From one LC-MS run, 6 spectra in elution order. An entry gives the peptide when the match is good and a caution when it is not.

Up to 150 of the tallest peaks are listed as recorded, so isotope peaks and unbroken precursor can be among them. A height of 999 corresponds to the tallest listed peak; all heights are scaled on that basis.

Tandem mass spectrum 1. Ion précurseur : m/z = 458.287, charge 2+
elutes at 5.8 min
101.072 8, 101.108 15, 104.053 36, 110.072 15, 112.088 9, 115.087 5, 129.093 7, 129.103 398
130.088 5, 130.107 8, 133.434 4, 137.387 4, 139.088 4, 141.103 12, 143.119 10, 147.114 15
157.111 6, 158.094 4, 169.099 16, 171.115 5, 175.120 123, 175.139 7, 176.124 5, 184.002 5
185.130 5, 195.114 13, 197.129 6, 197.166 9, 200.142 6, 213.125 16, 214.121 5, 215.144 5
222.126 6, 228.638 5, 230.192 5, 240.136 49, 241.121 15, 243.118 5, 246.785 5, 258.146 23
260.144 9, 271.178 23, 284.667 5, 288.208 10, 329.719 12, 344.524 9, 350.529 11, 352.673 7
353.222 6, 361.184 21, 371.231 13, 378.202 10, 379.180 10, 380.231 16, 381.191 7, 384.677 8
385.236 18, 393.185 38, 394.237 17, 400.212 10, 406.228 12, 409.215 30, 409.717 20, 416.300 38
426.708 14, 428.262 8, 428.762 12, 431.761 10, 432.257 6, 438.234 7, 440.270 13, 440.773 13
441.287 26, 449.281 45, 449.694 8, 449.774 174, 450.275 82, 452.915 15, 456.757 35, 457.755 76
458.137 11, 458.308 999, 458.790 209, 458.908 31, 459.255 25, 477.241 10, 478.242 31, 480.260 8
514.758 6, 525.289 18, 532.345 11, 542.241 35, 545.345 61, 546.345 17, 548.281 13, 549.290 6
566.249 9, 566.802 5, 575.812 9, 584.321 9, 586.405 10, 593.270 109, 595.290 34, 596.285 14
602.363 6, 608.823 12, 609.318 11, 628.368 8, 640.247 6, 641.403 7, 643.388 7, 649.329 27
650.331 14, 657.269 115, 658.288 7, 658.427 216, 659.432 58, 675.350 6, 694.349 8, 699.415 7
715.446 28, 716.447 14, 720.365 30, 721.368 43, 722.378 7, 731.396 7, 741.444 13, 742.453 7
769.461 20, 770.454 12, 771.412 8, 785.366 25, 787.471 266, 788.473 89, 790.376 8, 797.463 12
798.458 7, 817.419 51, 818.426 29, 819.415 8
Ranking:
1. KELEKIR | 0.90
Bond coverage: 6 of 6
Annotated peaks: 175.120 (y1); 288.208 (y2); 416.300 (y3); 545.345 (y4); 658.427 (y5); 329.719 (y5^2+); 787.471 (y6); 394.237 (y6^2+); 258.146 (b2); 371.231 (b3); 628.368 (b5); 157.111 (y1-18); 158.094 (y1-17); 271.178 (y2-17); 641.403 (y5-17); 769.461 (y6-18); 770.454 (y6-17); 385.236 (y6-18^2+); 240.136 (b2-18); 241.121 (b2-17); 353.222 (b3-18); 101.108 (a1); 449.281 (precursor-18^2+); 449.774 (precursor-17^2+); 112.088 (Imm-R-17); 176.124 (y1 M+1); 450.275 (precursor-17^2+ M+1); 546.345 (y4 M+1); 659.432 (y5 M+1); 788.473 (y6 M+1)
Another precursor seems to contribute: MKDYGM[Oxidation]R, 2+, precursor 458.71. Ions: 260.144 (b2); 379.180 (y3); 542.241 (y4); 657.269 (y5); 785.366 (y6)

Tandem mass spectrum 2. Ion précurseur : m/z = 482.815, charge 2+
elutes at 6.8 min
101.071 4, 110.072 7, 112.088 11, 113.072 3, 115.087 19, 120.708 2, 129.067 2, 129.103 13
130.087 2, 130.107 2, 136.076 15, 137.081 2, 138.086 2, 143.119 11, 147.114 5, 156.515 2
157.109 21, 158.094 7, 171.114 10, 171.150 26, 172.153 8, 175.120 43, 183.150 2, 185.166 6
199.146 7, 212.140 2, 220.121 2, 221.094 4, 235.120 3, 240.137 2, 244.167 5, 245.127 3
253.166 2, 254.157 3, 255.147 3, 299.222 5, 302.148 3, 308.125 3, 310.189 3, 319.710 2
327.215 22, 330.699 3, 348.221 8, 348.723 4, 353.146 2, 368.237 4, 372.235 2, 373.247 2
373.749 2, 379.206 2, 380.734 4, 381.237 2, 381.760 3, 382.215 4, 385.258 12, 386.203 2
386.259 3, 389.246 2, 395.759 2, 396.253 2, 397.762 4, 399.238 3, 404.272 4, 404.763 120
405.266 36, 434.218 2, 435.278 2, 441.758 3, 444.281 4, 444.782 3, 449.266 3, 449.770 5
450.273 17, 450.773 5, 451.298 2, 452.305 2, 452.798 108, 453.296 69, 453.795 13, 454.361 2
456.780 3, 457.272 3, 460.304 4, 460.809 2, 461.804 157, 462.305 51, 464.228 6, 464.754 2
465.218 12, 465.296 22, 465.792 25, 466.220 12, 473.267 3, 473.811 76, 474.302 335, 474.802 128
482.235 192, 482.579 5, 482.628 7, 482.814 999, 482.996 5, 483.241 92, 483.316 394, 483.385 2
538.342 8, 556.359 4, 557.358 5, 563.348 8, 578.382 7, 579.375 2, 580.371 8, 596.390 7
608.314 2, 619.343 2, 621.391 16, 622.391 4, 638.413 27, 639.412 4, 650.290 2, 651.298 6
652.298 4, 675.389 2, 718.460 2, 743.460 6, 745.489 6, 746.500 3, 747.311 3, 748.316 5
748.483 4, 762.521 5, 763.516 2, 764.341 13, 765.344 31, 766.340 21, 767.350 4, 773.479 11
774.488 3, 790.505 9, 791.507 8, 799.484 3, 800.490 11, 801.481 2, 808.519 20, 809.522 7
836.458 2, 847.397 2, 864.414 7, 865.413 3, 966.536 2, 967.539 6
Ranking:
1. GLRPRPIR | 0.30
2. none of these | 0.70
Annotated peaks: 175.120 (y1); 385.258 (y3); 638.413 (y5); 319.710 (y5^2+); 397.762 (y6^2+); 171.114 (b2); 327.215 (b3); 580.371 (b5); 790.505 (b7); 395.759 (b7^2+); 157.109 (y1-18); 158.094 (y1-17); 621.391 (y5-17); 389.246 (y6-17^2+); 310.189 (b3-17); 563.348 (b5-17); 330.699 (b6-17^2+); 773.479 (b7-17); 143.119 (a2); 299.222 (a3); 473.811 (precursor-18^2+); 474.302 (precursor-17^2+); 482.814 (precursor^2+); 112.088 (Imm-R-17); 386.259 (y3 M+1); 474.802 (precursor-17^2+ M+1); 483.316 (precursor^2+ M+1); 622.391 (y5-17 M+1); 639.412 (y5 M+1); 774.488 (b7-17 M+1); 791.507 (b7 M+1)

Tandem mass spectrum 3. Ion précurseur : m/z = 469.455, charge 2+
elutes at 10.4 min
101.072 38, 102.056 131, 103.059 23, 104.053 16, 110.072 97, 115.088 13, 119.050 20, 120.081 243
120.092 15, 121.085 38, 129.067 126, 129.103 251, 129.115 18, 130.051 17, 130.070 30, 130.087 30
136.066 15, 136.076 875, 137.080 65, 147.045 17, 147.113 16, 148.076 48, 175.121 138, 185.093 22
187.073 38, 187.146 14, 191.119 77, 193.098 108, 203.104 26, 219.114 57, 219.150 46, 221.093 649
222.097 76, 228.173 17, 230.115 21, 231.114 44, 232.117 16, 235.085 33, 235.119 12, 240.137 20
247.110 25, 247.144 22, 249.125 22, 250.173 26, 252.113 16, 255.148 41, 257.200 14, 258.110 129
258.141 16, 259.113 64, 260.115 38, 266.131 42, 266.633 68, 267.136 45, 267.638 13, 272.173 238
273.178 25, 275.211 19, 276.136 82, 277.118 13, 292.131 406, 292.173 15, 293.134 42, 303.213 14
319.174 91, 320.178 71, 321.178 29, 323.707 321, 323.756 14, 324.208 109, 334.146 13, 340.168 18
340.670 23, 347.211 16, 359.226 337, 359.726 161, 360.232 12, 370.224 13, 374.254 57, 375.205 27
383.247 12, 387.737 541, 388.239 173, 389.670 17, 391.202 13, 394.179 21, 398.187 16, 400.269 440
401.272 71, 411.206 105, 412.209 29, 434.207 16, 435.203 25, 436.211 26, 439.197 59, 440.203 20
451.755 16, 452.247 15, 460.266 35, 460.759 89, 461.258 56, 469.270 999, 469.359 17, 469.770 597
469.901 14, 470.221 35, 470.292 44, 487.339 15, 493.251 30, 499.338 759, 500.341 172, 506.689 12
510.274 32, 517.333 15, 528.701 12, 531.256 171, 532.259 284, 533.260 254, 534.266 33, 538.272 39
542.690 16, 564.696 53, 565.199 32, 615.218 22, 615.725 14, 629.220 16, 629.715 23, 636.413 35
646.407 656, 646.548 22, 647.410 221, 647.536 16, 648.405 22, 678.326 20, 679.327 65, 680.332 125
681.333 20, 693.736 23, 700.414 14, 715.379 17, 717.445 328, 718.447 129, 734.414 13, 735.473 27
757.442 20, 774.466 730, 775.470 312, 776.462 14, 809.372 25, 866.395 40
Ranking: unidentified
Seems to contain ions of: YGAFVKPR, 2+, precursor 469.27. Ions: 221.093 (b2); 272.173 (y2); 292.131 (b3); 400.269 (y3); 439.197 (b4); 499.338 (y4); 646.407 (y5); 717.445 (y6); 774.466 (y7)

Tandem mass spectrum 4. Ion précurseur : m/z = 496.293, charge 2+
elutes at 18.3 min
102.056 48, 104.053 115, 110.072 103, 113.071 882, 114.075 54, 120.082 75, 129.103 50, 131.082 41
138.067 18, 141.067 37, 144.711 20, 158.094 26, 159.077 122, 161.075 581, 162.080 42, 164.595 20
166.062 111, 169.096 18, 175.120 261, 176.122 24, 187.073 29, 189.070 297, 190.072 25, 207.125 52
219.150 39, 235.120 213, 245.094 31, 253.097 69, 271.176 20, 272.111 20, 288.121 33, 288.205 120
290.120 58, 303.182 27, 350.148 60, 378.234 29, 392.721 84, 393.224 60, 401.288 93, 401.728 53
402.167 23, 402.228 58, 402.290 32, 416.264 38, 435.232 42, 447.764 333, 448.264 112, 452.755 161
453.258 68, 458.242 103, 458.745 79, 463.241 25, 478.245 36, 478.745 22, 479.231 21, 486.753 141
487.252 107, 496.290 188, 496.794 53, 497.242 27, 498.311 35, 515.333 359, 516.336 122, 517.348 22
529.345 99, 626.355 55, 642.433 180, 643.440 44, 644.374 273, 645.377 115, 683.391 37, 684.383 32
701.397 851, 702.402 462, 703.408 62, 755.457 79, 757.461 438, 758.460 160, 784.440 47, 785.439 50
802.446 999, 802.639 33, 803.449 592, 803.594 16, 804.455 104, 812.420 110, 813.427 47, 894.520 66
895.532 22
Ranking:
1. KYGQNLIR | 0.70
2. none of these | 0.30
Annotated peaks: 175.120 (y1); 288.205 (y2); 401.288 (y3); 515.333 (y4); 158.094 (y1-17); 271.176 (y2-17); 498.311 (y4-17); 626.355 (y5-17); 683.391 (y6-17); 496.290 (precursor^2+); 176.122 (y1 M+1); 496.794 (precursor^2+ M+1); 516.336 (y4 M+1)

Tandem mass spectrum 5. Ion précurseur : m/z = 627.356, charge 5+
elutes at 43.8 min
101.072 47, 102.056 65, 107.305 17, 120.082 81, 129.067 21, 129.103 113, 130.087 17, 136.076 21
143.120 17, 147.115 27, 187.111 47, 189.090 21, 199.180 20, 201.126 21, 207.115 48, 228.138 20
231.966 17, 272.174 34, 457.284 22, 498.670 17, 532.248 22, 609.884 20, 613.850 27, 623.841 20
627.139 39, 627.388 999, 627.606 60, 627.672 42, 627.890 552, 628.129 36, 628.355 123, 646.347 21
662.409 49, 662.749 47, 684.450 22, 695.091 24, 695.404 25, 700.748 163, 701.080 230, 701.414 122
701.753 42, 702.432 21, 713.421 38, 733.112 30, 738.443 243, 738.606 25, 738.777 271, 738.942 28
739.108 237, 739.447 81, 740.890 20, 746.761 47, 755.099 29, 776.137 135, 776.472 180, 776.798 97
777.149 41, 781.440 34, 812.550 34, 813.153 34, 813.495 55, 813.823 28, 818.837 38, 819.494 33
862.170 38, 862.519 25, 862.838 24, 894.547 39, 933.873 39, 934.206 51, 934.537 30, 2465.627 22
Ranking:
1. VSFSEEQLLDNYRVLAETLIKVKPAAAK | 0.90
Bond coverage: 11 of 27
Annotated peaks: 147.115 (y1); 457.284 (y5); 684.450 (y7); 812.550 (y8); 662.409 (y18^3+); 700.748 (y19^3+); 738.443 (y20^3+); 776.137 (y21^3+); 818.837 (y22^3+); 933.873 (y25^3+); 187.111 (b2); 129.103 (y1-18); 130.087 (y1-17); 201.126 (y2-17); 532.248 (b5-18); 101.072 (Imm-Q); 102.056 (Imm-E); 120.082 (Imm-F); 136.076 (Imm-Y); 662.749 (y18^3+ M+1); 701.080 (y19^3+ M+1); 701.414 (y19^3+ M+2); 701.753 (y19^3+ M+3); 738.777 (y20^3+ M+1); 739.108 (y20^3+ M+2); 739.447 (y20^3+ M+3); 776.472 (y21^3+ M+1); 934.206 (y25^3+ M+1); 934.537 (y25^3+ M+2)

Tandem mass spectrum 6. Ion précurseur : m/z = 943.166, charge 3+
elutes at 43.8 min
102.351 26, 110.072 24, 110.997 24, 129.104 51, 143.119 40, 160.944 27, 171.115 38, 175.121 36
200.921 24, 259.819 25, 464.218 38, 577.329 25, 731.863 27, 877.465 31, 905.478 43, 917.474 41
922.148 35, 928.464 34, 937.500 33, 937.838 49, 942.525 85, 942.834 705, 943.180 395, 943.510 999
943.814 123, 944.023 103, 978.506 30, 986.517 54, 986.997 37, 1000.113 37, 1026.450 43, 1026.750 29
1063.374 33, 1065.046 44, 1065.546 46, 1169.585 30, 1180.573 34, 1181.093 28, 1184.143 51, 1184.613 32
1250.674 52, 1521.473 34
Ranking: no reliable match

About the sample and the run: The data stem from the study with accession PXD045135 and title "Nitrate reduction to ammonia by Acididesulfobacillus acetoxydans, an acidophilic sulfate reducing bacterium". Sample: Acididesulfobacillus acetoxydans. Recorded for this sample: strain: DSM 29876; material: cells; medium: anoxic basal medium with glycerol and yeast extract; time: mid-exponential phase; treatment: sulfate as electron acceptor (20 mM sulfate). Digested with trypsin. Precursors were fragmented using HCD; instrument: Orbitrap Exploris 480.